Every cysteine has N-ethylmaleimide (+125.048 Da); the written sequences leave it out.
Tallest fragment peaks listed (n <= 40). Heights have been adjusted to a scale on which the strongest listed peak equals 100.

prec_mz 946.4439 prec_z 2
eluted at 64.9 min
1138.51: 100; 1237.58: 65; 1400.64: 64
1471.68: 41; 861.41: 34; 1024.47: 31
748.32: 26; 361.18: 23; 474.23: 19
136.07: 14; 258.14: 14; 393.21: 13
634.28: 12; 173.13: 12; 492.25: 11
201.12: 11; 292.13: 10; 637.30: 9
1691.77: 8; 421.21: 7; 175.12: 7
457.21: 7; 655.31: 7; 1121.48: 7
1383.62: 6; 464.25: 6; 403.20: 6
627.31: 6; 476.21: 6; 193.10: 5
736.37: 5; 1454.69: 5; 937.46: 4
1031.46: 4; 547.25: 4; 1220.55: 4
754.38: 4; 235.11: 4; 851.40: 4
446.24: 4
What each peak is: [(175.12, "y1+"), (361.18, "y3+"), (476.21, "y4+"), (547.25, "y5+"), (634.28, "y6+"), (748.32, "y7+"), (861.41, "y8+"), (1024.47, "y9+"), (1138.51, "y10+"), (1237.58, "y11+"), (1400.64, "y12+"), (1471.68, "y13+"), (1691.77, "y15+"), (201.12, "b2+"), (258.14, "b3+"), (421.21, "b4+"), (492.25, "b5+"), (655.31, "b6+"), (754.38, "b7+"), (1121.48, "y10-NH3+"), (1220.55, "y11-NH3+"), (1383.62, "y12-NH3+"), (403.20, "b4-H2O+"), (474.23, "b5-H2O+"), (637.30, "b6-H2O+"), (736.37, "b7-H2O+"), (851.40, "b8-NH3+"), (173.13, "a2+"), (393.21, "a4+"), (464.25, "a5+"), (627.31, "a6+"), (235.11, "int(YA)"), (292.13, "int(GYA)"), (136.07, "imm. Y")]
Shortlist: {"SLGYAYVNYLNSADGER": 0.99}
Modified residues: none
Formula: C83H122N22O29
Calculated monoisotopic mass: 1890.8748 Da
Precursor error: -0.8 ppm
Explained intensity: 95%

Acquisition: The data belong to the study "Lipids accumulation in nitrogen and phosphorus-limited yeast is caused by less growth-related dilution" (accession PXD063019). The study's record names Yarrowia lipolytica and Rhodotorula toruloides. Cryomilled cells lysed in SDS, reduced, NEM-alkylated, methanol-chloroform precipitated, UPS2 spiked, LysC/trypsin digested, medium-pH reverse-phase fractionated into 24 fractions; label-free DDA on nLC-1200 with Orbitrap Fusion Lumos, 90-min gradient. Sample details: strain: IFO0880; material: cells; method: label-free data-dependent acquisition, Orbitrap Fusion Lumos. The proteins had been digested by trypsin. Ion dissociation was performed by HCD.